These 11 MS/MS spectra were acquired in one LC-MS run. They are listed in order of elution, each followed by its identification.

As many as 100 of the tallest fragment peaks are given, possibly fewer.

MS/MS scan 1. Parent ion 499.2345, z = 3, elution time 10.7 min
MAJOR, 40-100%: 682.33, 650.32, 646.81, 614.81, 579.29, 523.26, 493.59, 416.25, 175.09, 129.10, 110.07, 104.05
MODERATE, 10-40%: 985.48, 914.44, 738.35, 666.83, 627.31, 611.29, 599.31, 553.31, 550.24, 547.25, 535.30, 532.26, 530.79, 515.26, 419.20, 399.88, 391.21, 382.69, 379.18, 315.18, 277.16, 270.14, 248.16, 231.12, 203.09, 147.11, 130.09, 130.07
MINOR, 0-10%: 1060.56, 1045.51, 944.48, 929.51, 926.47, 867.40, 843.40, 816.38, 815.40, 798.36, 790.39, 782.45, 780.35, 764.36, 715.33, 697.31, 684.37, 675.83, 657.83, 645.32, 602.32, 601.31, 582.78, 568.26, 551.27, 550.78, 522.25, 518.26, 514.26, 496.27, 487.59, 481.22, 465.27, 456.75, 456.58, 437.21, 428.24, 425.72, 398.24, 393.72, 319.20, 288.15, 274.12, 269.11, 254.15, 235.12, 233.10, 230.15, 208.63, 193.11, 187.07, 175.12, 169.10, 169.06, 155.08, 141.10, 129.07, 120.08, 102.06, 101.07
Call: MAAGAGADRISDGM[+15.9949]R selected as M+1 (0.99)
Elemental formula: C57H99N21O22S2
Share of listed intensity explained: 41%
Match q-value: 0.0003
Protein's organism: Methanococcus maripaludis
Ion assignments: imm(M) = 104.05; a2 = 175.09; y1 = 175.12; b2 = 203.09; b3 = 274.12; y3-CH4SO = 315.18; y3 = 379.18; y7-CH4SO 2+ = 393.72; y7 2+ = 425.72; y10-CH4SO 2+ = 515.26; y10 2+ = 547.25; b12-NH3 2+ = 550.24; y11-CH4SO 2+ = 550.78; y12-CH4SO 2+ = 579.29; y11 2+ = 582.78; y12 2+ = 611.29; y13-CH4SO 2+ = 614.81; y13 2+ = 646.81; y14-CH4SO 2+ = 650.32; y14 2+ = 682.33; b10 = 914.44

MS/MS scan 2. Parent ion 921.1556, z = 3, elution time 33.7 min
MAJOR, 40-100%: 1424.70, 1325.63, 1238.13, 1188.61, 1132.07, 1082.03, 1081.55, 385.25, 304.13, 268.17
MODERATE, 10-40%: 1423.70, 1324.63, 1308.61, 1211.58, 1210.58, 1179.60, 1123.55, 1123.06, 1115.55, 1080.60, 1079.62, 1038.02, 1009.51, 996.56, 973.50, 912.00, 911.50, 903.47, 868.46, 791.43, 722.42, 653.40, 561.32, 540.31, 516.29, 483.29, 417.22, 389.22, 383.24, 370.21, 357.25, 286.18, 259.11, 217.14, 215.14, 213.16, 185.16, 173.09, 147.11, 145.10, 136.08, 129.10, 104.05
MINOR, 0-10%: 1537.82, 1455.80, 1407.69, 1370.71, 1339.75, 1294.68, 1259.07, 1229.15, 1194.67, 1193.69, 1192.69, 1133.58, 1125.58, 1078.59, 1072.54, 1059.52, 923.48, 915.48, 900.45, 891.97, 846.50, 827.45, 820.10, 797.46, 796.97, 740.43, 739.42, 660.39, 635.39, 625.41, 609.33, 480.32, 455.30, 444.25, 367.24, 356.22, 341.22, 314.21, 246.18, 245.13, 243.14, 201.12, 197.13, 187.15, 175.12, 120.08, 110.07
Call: ATIVLTSEYEASEELKKELQDHVK selected as M+1 (0.99)
Elemental formula: C121H198N30O43
Share of listed intensity explained: 51%
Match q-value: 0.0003
Protein's organism: Methanococcus maripaludis
Ion assignments: imm(H) = 110.07; y1-H2O = 129.10; imm(Y) = 136.08; a2 = 145.10; y1 = 147.11; b2 = 173.09; int. IV-CO = 185.16; int. TI-CO = 187.15; int. TI-H2O = 197.13; int. IV = 213.16; int. TI = 215.14; int. EL = 243.14; y2 = 246.18; b3-H2O = 268.17; b3 = 286.18; int. TIV = 314.21; a4 = 357.25; b4-H2O = 367.24; y6 2+ = 370.21; y3 = 383.24; b4 = 385.25; b5-H2O = 480.32; y6 = 739.42; b8-H2O = 797.46; y14 2+ = 827.45; y7 = 868.46; y15 2+ = 891.97; y16 2+ = 973.50; y8 = 996.56; y17 2+ = 1038.02; y18-H2O 2+ = 1072.54; y18 2+ = 1081.55; y19-H2O 2+ = 1123.06; y19-NH3 2+ = 1123.55; y19 2+ = 1132.07; y20-H2O 2+ = 1179.60; y20 2+ = 1188.61; y21-H2O 2+ = 1229.15; y21 2+ = 1238.13; y22 2+ = 1294.68

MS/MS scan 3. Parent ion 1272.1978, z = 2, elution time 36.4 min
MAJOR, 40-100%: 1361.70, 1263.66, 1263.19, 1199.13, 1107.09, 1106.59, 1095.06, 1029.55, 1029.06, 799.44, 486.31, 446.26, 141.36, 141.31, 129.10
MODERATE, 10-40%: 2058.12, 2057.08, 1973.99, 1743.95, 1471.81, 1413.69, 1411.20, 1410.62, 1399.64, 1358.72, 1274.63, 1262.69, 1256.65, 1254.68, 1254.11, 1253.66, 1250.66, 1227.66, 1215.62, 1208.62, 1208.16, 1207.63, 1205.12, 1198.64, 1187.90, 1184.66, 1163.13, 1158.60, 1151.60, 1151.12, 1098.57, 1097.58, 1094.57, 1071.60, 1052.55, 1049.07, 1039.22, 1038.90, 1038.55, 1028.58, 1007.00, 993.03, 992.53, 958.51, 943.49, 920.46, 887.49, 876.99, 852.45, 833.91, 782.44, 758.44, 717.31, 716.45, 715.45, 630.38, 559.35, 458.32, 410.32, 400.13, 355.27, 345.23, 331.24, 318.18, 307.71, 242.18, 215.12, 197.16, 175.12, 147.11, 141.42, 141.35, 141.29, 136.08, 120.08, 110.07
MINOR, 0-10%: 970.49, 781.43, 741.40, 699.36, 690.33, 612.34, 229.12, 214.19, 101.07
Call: KIIMPTDGSKISIEAAEQAIDLAK selected as M+1 (0.99)
Elemental formula: C111H192N28O37S
Share of listed intensity explained: 55%
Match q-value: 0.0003
Protein's organism: Methanococcus maripaludis
Ion assignments: imm(Q) = 101.07; y1-H2O = 129.10; y1 = 147.11; a2 = 214.19; int. ID = 229.12; b2 = 242.18; y3 = 331.24; b3 = 355.27; y4 = 446.26; a4 = 458.32; b4 = 486.31; y5 = 559.35; y6 = 630.38; y7 = 758.44; b7-H2O = 781.43; b7-H2O 13C = 782.44; b7 = 799.44; y8 = 887.49; b9 = 943.49; y9 = 958.51; b19 2+ = 992.53; b19 2+ 13C = 993.03; y20 2+ = 1029.06; y10 = 1029.55; b20 2+ = 1049.07; b10 = 1071.60; y21 2+ = 1094.57; y21 2+ 13C = 1095.06; b21-H2O 2+ = 1097.58; b21 2+ = 1106.59; b21 2+ 13C = 1107.09; y22 2+ = 1151.12; y11 = 1158.60; b22 2+ = 1163.13; b11 = 1184.66; b23 2+ = 1198.64; y23-NH3 2+ = 1199.13; y23 2+ = 1207.63; y12-H2O = 1253.66; b12-NH3 = 1254.68; p-H2O 2+ = 1262.69; p-NH3 2+ = 1263.19; y13 = 1358.72; y14 = 1471.81; y17 = 1743.95; y20 = 2057.08

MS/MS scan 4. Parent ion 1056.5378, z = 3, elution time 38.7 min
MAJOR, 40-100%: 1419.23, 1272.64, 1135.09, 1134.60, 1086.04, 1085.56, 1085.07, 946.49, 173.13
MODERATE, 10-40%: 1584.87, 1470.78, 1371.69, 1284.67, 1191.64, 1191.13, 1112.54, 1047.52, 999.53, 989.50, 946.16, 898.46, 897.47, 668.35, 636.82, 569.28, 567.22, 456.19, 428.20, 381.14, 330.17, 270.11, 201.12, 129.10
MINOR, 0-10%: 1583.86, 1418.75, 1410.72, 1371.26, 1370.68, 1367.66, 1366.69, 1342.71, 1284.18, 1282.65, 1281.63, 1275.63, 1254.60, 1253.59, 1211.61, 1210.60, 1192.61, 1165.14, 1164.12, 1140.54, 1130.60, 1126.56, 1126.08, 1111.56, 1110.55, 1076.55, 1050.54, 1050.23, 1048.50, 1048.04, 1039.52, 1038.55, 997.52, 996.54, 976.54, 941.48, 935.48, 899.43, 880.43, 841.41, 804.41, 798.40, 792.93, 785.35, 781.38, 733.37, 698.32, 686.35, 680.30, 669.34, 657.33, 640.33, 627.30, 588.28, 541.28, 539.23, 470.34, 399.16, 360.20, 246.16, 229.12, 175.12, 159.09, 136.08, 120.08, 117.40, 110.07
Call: TVEPGDWIVGDEN[+0.9840]GIIVVPKNEAMEIANR selected as M+1 (0.90)
Elemental formula: C138H220N36O47S
Share of listed intensity explained: 54%
Protein's organism: Methanococcus maripaludis
Ion assignments: imm(W) = 159.09; a2 = 173.13; y1 = 175.12; b2 = 201.12; int. VE = 229.12; int. PGD = 270.11; b3 = 330.17; y3 = 360.20; int. EPGD = 399.16; int. PGDW = 456.19; int. PGDWI = 569.28; y10 2+ = 588.28; y11 2+ = 636.82; int. PGDWIV = 668.35; y12 2+ = 686.35; y6 = 733.37; b7 = 785.35; y7 = 804.41; b8-H2O = 880.43; y18 2+ = 999.53; y19-H2O 2+ = 1048.04; y19-NH3 2+ = 1048.50; y20-H2O 2+ = 1076.55; y20 2+ = 1085.56; y21-H2O 2+ = 1126.08; y21-NH3 2+ = 1126.56; y21 2+ = 1135.09; y22 2+ = 1191.64; y11 = 1272.64; y23 2+ = 1284.67; y25 2+ = 1370.68; y12 = 1371.69; y26-NH3 2+ = 1410.72; y26 2+ = 1419.23; y13 = 1470.78; y14 = 1583.86; y14 13C = 1584.87

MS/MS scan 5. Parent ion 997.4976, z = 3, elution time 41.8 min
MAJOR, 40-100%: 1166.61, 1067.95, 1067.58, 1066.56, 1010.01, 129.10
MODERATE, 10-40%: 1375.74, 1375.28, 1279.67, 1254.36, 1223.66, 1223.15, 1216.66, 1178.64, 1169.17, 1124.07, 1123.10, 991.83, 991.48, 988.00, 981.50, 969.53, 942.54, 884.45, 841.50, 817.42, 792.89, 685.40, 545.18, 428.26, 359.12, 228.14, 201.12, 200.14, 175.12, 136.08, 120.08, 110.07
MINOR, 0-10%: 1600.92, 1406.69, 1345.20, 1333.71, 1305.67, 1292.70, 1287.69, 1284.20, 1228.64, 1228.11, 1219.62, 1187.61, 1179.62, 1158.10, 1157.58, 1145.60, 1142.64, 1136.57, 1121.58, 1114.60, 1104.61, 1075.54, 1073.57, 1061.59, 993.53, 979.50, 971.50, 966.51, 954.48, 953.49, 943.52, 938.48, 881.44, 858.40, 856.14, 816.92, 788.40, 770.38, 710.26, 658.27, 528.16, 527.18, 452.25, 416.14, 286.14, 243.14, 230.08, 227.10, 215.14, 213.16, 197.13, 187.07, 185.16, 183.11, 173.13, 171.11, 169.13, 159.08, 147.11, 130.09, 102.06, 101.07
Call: GENDEISIIGSIEHNEVVFREINGYR selected as M+1 (0.90)
Elemental formula: C129H201N37O45
Share of listed intensity explained: 38%
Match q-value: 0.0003
Protein's organism: Methanococcus maripaludis
Ion assignments: imm(E) = 102.06; imm(H) = 110.07; imm(F) = 120.08; imm(Y) = 136.08; a2 = 159.08; y1 = 175.12; b2 = 187.07; int. END = 359.12; b4 = 416.14; b5-H2O = 527.18; b5-NH3 = 528.16; b5 = 545.18; b6 = 658.27; y13 2+ = 816.92; y13 2+ 13C = 817.42; y14 2+ = 881.44; y16 2+ = 981.50; p-NH3 3+ = 991.48; y17 2+ = 1010.01; y18 2+ = 1066.56; y20-NH3 2+ = 1158.10; y20 2+ = 1166.61; y21 2+ = 1223.15; y21 2+ 13C = 1223.66

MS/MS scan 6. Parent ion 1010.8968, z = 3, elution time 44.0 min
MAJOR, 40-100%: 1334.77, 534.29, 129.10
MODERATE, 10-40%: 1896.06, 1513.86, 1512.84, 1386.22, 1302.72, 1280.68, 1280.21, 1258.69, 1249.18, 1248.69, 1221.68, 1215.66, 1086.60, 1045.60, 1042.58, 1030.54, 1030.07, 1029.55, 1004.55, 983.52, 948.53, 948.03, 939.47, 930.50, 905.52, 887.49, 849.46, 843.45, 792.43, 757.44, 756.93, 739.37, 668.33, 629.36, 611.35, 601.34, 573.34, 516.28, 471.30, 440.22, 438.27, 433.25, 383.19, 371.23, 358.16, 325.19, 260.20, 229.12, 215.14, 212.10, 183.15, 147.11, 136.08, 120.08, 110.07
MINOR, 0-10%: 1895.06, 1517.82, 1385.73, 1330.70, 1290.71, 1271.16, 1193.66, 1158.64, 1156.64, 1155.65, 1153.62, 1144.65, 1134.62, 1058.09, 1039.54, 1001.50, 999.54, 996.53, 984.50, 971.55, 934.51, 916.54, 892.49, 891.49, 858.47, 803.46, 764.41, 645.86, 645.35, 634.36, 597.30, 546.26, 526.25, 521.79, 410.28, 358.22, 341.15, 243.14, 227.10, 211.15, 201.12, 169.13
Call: EIKYPNIIYPIGDPIFIHLYGTPNLK selected as M+2 (0.99)
Elemental formula: C147H222N32O37
Share of listed intensity explained: 51%
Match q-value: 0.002
Protein's organism: Methanococcus maripaludis
Ion assignments: imm(H) = 110.07; imm(F) = 120.08; y1-H2O = 129.10; imm(Y) = 136.08; y1 = 147.11; a2 = 215.14; b2 = 243.14; y2 = 260.20; int. PNI = 325.19; int. PIF = 358.22; b3 = 371.23; int. PIGD = 383.19; int. PNII = 438.27; y4 = 471.30; b4-H2O = 516.28; y9 2+ = 521.79; b4 = 534.29; y6-H2O = 611.35; y6 = 629.36; y13 2+ = 756.93; y13 2+ 13C = 757.44; y7 = 792.43; b7 = 858.47; y8-H2O = 887.49; y8 = 905.52; y17 2+ = 948.03; y17 2+ 13C = 948.53; b8 = 971.55; p-NH3 3+ = 1004.55; y18 2+ = 1029.55; y9 = 1042.58; b9 = 1134.62; y10 = 1155.65; b22-NH3 2+ = 1271.16; y11 = 1302.72; y13 = 1512.84; y17 = 1895.06; y17 13C = 1896.06

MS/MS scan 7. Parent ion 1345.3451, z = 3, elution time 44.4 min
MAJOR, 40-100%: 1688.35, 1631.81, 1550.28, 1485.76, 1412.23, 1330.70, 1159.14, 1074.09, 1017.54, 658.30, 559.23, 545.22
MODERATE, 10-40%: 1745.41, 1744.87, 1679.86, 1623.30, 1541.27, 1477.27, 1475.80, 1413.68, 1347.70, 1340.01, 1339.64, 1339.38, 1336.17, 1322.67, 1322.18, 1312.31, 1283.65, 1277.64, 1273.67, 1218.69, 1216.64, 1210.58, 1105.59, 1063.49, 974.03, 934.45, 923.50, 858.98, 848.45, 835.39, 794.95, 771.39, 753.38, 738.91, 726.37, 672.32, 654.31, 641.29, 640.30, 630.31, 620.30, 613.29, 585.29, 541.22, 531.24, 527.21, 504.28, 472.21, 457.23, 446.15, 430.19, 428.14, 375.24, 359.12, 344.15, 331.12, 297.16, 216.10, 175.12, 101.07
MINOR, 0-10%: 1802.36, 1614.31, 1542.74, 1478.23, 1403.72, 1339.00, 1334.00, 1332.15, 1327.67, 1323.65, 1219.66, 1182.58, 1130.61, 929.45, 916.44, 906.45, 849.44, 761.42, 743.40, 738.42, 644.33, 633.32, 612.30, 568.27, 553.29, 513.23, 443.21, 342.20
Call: VSQDDILYEFYNNDGILSTEQLKELSGISKEESIR selected as M+1 (0.99)
Elemental formula: C176H278N44O64
Share of listed intensity explained: 74%
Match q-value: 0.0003
Protein's organism: Methanococcus maripaludis
Ion assignments: imm(Q) = 101.07; y1 = 175.12; int. SQ = 216.10; b3-H2O = 297.16; int. SQD = 331.12; int. DIL = 342.20; int. DDI = 344.15; int. QDD = 359.12; y3 = 375.24; b4 = 430.19; int. SQDD = 446.15; int. DDIL = 457.23; int. QDDI = 472.21; y4 = 504.28; b5-H2O = 527.21; b5 = 545.22; y10 2+ = 553.29; y5 = 633.32; b6-H2O = 640.30; b6-NH3 = 641.29; b6 = 658.30; y13 2+ = 738.42; y6-H2O = 743.40; b7-H2O = 753.38; y6 = 761.42; b7 = 771.39; y14 2+ = 794.95; y7 = 848.45; y15 2+ = 858.98; a8 = 906.45; b8-H2O = 916.44; y16 2+ = 923.50; b8 = 934.45; y17 2+ = 974.03; y18 2+ = 1017.54; b9 = 1063.49; y19 2+ = 1074.09; y10 = 1105.59; y20 2+ = 1130.61; y21 2+ = 1159.14; a10 = 1182.58; b10 = 1210.58; y22 2+ = 1216.64; y11 = 1218.69; y23 2+ = 1273.67; y24-NH3 2+ = 1322.18; y24 2+ = 1330.70; p-H2O 3+ = 1339.00; y12 = 1347.70; y25-NH3 2+ = 1403.72; y25 2+ = 1412.23; y13 = 1475.80; y26-NH3 2+ = 1477.27; y26 2+ = 1485.76; y27-H2O 2+ = 1541.27; y27 2+ = 1550.28; y28-NH3 2+ = 1623.30; y28 2+ = 1631.81; y29-NH3 2+ = 1679.86; y29 2+ = 1688.35; y30 2+ = 1744.87

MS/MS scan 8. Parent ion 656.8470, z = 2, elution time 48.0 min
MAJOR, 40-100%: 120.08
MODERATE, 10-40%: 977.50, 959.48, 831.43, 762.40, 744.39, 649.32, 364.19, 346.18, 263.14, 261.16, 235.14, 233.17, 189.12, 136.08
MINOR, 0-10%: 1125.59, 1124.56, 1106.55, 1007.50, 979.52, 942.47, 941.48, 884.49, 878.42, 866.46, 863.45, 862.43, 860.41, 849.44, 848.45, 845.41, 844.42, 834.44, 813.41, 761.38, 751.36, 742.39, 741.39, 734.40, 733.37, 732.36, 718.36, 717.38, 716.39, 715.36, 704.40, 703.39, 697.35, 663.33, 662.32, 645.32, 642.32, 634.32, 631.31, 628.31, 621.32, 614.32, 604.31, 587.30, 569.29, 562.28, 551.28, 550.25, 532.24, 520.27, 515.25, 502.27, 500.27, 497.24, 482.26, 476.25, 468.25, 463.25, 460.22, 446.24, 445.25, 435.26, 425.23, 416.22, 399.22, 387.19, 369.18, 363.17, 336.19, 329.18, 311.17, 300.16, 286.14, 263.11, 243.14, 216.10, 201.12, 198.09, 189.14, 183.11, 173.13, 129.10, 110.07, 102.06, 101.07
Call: YVTVGELSQFLG (0.99)
Elemental formula: C61H93N13O19
Mass error: +6.4 ppm
Share of listed intensity explained: 71%
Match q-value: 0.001
Protein's organism: Methanococcus maripaludis
Ion assignments: imm(Q) = 101.07; imm(E) = 102.06; imm(F) = 120.08; imm(Y) = 136.08; int. VT-CO = 173.13; int. VT-H2O = 183.11; y2 = 189.12; int. SQ-H2O = 198.09; int. VT = 201.12; int. SQ = 216.10; int. FL-CO = 233.17; a2 = 235.14; int. EL = 243.14; int. FL = 261.16; b2 = 263.14; int. VGE = 286.14; int. GEL = 300.16; int. LSQ-H2O = 311.17; int. LSQ = 329.18; y3 = 336.19; b3-H2O = 346.18; int. SQF = 363.17; b3 = 364.19; int. TVGE = 387.19; int. VGEL = 399.22; a4 = 435.26; b4-H2O = 445.25; y4-H2O = 446.24; b4 = 463.25; int. LSQF = 476.25; b5-H2O = 502.27; b5 = 520.27; y5 = 551.28; a6 = 621.32; b6-H2O = 631.31; b6 = 649.32; b7-H2O = 744.39; b7 = 762.40; b8-H2O = 831.43; b8 = 849.44; b9-H2O = 959.48; b9 = 977.50; b10-H2O = 1106.55; b10 = 1124.56

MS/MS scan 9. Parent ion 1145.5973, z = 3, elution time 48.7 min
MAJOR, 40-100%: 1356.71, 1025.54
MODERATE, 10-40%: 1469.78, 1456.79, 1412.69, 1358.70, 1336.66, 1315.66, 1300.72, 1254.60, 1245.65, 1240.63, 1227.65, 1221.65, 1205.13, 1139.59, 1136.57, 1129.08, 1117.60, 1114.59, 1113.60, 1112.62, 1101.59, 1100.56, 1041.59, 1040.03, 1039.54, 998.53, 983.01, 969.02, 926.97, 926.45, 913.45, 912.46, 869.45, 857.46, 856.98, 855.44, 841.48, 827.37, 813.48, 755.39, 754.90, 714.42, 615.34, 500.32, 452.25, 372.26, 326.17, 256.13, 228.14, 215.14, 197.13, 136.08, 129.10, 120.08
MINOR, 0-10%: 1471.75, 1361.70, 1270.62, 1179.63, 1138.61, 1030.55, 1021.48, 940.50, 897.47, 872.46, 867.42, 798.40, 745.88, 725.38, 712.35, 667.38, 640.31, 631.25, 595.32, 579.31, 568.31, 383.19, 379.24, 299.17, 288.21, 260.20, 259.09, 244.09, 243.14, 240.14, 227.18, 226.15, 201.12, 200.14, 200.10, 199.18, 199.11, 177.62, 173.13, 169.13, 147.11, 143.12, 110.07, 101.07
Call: KHLFEEAGIPVEGTLDDIIEDADIVVDGAPKK selected as M+1 (0.95)
Elemental formula: C153H245N37O52
Share of listed intensity explained: 51%
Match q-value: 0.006
Protein's organism: Methanococcus maripaludis
Ion assignments: imm(H) = 110.07; imm(F) = 120.08; y1-H2O = 129.10; y1 = 147.11; int. PV-CO = 169.13; int. PV = 197.13; int. II-CO = 199.18; int. TL = 215.14; int. PK = 226.15; int. II = 227.18; int. IE = 243.14; int. DGA = 244.09; int. EE = 259.09; y6-H2O 2+ = 299.17; int. PVE = 326.17; y3 = 372.26; b3 = 379.24; int. PVEG = 383.19; y5 = 500.32; y6 = 615.34; y7 = 714.42; b14-H2O 2+ = 745.88; b14 2+ = 754.90; y8 = 813.48; b7 = 855.44; b8 = 912.46; b17 2+ = 926.45; b18 2+ = 983.01; b9 = 1025.54; b19-H2O 2+ = 1030.55; b19 2+ = 1039.54; y10 = 1041.59; y11 = 1112.62; p-NH3 3+ = 1139.59; y23 2+ = 1205.13; b11 = 1221.65; y12 = 1227.65; b23 2+ = 1254.60; y13 = 1356.71; y14 = 1469.78

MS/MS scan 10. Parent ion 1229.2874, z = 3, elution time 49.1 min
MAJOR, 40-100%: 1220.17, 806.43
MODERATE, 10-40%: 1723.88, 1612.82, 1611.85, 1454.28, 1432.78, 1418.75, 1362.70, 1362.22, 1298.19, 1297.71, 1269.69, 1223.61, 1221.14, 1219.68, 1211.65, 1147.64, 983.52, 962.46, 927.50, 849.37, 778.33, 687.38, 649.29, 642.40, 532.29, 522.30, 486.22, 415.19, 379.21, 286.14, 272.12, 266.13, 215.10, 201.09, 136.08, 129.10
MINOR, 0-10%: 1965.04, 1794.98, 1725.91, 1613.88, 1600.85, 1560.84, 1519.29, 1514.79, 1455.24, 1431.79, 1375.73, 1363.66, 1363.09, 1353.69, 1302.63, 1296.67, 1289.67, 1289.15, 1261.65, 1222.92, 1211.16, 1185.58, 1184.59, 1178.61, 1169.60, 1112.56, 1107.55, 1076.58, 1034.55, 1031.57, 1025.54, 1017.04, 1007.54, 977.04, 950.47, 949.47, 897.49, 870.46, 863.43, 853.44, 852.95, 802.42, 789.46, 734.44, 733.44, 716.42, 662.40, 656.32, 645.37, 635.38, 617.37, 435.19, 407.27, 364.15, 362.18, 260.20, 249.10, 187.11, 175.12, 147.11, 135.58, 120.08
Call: DVAEAYEAIEGGADIIDVKNPPEGSLGANFPWVIK selected as M+1 (0.99)
Elemental formula: C167H254N40O54
Share of listed intensity explained: 39%
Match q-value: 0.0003
Protein's organism: Methanococcus maripaludis
Ion assignments: imm(F) = 120.08; y1-H2O = 129.10; imm(Y) = 136.08; y1 = 147.11; a2 = 187.11; b2 = 215.10; y2 = 260.20; int. AEA = 272.12; b3 = 286.14; int. EAY = 364.15; b4 = 415.19; int. AEAY = 435.19; b5 = 486.22; y5 = 642.40; b6 = 649.29; b7 = 778.33; y6 = 789.46; y15 2+ = 806.43; b8 = 849.37; y17 2+ = 927.50; b9 = 962.46; y18 2+ = 977.04; y19-H2O 2+ = 1025.54; y9 = 1031.57; y19 2+ = 1034.55; y21 2+ = 1147.64; y25-NH3 2+ = 1289.15; y25 2+ = 1297.71; y26-NH3 2+ = 1353.69; y26 2+ = 1362.22; y27 2+ = 1418.75; y28 2+ = 1454.28; y14 = 1514.79; y15 = 1611.85; y16 = 1725.91

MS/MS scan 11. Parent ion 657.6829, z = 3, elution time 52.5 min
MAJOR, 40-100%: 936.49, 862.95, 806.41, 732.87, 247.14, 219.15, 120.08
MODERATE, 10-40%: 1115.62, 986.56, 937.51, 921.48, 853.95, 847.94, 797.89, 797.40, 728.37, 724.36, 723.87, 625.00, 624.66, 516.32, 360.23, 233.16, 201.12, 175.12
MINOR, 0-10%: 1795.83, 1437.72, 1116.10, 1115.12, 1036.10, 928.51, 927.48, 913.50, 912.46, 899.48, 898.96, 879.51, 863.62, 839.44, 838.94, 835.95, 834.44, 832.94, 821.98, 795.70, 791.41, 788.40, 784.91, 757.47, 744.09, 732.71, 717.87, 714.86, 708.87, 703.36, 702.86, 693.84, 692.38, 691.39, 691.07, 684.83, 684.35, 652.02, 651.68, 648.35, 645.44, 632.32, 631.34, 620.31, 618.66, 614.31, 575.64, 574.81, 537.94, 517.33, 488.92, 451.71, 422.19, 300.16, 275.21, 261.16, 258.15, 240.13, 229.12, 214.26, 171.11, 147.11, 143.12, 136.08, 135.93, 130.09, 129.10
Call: VFIFPSNSLILADLVER, carrying a calcium ion in place of two protons (+37.947 Da) at an undetermined site (0.90)
Protein's organism: Methanococcus maripaludis
Ion assignments: imm(F) = 120.08; y1 = 175.12; int. SL = 201.12; a2 = 219.15; int. VE = 229.12; int. FI-CO = 233.16; b2 = 247.14; int. FI = 261.16; b3 = 360.23; y4 = 516.32; y14 3+ = 537.94; y15 3+ = 575.64; y16 3+ = 624.66; y11-NH3 2+ = 632.32; p-H2O 3+ = 651.68; p-H2O 3+ 13C = 652.02; y12 2+ = 684.35; y13-H2O 2+ = 723.87; y13-NH3 2+ = 724.36; y13 2+ = 732.87; b7-NH3 = 788.40; y14-H2O 2+ = 797.40; y14-NH3 2+ = 797.89; y14 2+ = 806.41; y15-H2O 2+ = 853.95; y15 2+ = 862.95; y16-H2O 2+ = 927.48; y16 2+ = 936.49; b13-H2O = 1437.72

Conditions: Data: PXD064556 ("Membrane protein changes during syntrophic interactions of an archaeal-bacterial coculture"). The study covers Nitratidesulfovibrio vulgaris str. Hildenborough and Methanococcus maripaludis S2. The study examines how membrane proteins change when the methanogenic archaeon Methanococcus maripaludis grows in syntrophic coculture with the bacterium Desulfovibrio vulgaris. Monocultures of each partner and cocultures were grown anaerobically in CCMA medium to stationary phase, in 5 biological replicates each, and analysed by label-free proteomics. Experimental condition: treatment: monoculture; material: whole cells; medium: CCMA medium, anaerobic, 37 °C; time: stationary phase. Digest: trypsin. The peptide ions were fragmented by HCD; the mass spectrometer was Orbitrap Exploris 480.